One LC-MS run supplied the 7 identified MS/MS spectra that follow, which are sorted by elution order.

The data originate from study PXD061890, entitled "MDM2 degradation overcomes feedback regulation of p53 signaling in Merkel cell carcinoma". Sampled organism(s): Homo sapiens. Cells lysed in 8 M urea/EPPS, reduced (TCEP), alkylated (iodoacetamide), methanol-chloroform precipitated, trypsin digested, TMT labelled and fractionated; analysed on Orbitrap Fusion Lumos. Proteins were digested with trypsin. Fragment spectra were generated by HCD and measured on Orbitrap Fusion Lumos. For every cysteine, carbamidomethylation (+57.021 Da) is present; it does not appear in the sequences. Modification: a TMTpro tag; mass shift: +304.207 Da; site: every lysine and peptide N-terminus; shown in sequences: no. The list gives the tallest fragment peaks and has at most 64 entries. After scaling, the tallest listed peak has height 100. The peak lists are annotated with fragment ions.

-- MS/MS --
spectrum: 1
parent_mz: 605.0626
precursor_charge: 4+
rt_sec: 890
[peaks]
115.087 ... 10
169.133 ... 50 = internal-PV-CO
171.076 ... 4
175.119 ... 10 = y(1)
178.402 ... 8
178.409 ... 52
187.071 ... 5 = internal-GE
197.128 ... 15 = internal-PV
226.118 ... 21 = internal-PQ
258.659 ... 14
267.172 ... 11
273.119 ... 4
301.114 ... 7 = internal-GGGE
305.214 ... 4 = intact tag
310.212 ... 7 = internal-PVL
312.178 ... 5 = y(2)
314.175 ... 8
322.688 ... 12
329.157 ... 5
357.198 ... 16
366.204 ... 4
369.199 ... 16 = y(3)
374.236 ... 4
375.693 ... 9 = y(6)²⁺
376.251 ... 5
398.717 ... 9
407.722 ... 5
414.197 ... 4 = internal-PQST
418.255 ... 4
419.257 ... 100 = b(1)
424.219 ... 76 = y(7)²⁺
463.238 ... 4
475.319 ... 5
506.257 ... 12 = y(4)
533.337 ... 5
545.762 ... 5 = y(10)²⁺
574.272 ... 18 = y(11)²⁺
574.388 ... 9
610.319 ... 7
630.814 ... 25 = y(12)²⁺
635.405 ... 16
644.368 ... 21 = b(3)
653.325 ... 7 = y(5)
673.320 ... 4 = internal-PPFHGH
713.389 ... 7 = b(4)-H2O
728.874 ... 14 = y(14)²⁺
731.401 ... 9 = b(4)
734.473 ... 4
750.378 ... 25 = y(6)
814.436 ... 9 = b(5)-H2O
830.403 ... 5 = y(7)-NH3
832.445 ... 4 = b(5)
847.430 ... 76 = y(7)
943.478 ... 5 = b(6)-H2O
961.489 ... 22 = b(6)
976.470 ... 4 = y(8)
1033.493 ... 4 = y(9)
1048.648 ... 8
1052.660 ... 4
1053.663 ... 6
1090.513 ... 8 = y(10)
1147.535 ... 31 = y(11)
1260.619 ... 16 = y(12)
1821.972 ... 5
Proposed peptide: NPQSTEPVLGGGEPPFHGHR
Match confidence: 0.99
Modifications: only the fixed ones | Explained intensity: 73% | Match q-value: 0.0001

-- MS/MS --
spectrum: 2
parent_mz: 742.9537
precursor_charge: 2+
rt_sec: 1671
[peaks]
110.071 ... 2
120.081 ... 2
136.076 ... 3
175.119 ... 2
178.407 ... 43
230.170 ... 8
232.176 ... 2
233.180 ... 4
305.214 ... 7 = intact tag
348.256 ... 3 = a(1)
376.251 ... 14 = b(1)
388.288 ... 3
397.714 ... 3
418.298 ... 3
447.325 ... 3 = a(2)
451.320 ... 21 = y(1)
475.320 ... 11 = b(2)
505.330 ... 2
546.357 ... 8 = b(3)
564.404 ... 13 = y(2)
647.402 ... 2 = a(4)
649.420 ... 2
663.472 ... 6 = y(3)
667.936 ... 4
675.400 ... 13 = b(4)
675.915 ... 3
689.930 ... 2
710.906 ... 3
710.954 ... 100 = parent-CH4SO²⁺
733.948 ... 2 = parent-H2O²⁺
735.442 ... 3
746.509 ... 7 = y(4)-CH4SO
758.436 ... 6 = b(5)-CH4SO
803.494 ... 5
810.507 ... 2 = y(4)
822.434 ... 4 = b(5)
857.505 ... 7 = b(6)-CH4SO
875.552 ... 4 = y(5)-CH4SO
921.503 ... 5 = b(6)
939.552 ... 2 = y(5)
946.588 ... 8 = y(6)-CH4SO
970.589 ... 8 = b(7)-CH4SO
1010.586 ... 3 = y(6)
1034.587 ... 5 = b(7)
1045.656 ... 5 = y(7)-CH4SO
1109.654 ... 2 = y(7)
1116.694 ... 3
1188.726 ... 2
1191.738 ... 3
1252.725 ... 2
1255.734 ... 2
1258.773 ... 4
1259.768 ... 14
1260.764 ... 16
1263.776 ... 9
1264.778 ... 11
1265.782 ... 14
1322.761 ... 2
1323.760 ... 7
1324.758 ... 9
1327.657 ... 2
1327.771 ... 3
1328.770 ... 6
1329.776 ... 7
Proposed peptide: AVAEM(+15.99)VLK
Match confidence: 0.99
Modifications: oxidation on M5 | Explained intensity: 56% | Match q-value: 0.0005

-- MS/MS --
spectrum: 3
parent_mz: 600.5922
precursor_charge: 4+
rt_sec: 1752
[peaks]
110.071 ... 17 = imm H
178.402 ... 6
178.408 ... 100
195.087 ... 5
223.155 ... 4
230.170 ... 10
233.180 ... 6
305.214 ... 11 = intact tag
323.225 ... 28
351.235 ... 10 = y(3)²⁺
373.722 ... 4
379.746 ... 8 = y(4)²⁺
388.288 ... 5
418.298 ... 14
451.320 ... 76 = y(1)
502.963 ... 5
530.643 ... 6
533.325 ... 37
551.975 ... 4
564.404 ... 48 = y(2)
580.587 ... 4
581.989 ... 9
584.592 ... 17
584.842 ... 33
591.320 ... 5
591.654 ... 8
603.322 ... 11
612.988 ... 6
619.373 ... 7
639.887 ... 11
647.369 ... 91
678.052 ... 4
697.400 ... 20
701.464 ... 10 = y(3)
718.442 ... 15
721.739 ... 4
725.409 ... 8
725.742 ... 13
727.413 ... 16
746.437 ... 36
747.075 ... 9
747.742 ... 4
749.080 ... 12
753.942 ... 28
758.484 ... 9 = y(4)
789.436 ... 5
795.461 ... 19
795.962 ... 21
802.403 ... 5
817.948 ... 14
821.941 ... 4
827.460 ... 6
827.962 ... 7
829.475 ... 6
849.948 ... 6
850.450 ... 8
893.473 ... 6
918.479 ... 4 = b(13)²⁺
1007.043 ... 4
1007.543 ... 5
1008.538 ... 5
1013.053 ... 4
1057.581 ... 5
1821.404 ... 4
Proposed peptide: EQLLELPEQQEGHLK
Match confidence: 0.90
Modifications: only the fixed ones | Explained intensity: 21% | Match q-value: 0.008

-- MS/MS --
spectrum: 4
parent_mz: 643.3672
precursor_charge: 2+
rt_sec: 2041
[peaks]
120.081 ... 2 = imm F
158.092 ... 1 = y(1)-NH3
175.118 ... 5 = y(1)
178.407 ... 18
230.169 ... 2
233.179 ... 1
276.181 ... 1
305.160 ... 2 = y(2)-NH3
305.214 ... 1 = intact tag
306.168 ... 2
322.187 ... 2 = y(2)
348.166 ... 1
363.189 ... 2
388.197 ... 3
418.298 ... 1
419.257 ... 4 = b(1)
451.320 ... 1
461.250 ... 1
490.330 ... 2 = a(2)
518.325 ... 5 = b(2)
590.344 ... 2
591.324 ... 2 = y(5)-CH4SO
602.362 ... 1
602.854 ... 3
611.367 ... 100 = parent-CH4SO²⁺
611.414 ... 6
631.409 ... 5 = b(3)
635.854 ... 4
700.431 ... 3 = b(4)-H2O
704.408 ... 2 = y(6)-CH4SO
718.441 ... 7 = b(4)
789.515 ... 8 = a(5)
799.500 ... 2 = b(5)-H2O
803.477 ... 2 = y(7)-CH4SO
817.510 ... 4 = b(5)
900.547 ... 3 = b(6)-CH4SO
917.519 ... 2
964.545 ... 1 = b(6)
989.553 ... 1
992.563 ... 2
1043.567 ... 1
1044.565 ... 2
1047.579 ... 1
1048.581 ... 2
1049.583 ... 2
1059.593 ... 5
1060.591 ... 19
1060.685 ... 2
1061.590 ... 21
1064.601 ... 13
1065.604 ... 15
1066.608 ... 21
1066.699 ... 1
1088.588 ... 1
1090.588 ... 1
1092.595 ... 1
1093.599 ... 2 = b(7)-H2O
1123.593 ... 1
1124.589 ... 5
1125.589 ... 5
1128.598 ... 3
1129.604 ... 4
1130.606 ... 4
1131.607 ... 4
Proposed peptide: NVLSVM(+15.99)FR
Match confidence: 0.90
Modifications: oxidation on M6 | Explained intensity: 47% | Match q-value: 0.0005

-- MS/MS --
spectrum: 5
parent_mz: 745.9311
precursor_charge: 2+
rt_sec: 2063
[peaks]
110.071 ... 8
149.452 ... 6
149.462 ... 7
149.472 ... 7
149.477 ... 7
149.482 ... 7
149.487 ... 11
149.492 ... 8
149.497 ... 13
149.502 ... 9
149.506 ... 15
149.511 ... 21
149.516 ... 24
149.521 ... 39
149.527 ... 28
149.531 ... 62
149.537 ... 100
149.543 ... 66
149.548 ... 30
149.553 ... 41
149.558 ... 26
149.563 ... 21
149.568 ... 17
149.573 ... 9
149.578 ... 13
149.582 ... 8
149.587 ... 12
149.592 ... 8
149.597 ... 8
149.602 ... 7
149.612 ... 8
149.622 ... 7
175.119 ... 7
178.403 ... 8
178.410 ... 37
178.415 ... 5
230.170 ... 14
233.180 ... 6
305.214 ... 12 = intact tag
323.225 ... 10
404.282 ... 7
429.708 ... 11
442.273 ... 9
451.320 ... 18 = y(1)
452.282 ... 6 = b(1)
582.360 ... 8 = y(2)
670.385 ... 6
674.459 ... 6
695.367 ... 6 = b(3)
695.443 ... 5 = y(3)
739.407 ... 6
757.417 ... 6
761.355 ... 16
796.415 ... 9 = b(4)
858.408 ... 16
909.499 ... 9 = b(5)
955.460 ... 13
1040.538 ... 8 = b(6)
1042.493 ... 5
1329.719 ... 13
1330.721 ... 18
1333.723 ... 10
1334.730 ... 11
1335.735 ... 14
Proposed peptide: FNETLMK
Match confidence: 0.90
Modifications: only the fixed ones | Explained intensity: 8% | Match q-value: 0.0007

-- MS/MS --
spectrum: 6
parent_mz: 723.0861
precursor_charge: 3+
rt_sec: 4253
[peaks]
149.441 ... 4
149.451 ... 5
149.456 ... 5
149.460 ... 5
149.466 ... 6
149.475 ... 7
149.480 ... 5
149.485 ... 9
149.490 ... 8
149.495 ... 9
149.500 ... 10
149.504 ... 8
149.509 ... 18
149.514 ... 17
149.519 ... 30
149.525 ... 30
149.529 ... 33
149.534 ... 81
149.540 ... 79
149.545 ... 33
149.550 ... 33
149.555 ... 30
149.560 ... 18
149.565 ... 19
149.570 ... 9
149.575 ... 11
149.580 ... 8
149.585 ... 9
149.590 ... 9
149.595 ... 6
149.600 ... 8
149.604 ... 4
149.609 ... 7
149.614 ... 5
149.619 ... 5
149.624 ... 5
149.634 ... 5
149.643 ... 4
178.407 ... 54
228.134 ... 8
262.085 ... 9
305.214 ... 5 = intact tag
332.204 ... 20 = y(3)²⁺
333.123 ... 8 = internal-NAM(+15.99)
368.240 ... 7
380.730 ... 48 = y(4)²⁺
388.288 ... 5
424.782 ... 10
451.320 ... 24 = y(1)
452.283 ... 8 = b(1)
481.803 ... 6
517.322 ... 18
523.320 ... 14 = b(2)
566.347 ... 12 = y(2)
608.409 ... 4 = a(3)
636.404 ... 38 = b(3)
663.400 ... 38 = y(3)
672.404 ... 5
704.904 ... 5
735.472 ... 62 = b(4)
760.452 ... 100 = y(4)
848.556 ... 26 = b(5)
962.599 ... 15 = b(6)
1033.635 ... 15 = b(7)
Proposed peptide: FAIVLNAM(+15.99)NLPPDK
Match confidence: 0.99
Modifications: oxidation on M8 | Explained intensity: 38% | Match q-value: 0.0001

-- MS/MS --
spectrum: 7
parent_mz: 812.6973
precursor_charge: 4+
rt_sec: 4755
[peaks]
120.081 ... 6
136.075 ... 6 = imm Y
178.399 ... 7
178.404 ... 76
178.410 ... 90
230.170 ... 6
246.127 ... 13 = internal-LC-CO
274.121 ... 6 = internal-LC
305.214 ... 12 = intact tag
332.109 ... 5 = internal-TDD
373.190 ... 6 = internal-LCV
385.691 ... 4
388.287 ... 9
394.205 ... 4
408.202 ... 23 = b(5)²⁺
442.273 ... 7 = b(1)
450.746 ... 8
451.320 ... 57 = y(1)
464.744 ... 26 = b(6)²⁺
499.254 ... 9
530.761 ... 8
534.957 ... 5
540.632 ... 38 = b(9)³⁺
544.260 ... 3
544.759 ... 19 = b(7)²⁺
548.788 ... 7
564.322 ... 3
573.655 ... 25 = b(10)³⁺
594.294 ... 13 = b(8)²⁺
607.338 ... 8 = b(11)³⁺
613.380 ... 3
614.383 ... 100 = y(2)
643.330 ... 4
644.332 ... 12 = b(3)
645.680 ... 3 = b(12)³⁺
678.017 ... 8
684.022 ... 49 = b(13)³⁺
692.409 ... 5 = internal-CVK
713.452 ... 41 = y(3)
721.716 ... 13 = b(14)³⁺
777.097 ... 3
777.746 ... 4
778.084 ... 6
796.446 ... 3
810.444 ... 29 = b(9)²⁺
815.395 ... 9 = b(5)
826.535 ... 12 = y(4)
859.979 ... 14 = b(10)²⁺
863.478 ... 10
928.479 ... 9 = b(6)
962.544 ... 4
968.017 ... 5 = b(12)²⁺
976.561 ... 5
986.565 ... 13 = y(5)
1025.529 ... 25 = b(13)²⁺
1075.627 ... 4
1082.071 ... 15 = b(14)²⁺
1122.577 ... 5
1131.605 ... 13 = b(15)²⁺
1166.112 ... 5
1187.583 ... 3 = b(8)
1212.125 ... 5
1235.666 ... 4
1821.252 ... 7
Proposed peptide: HSDGNLCVKVTDDLVCLVYK
Match confidence: 0.99
Modifications: only the fixed ones | Explained intensity: 66% | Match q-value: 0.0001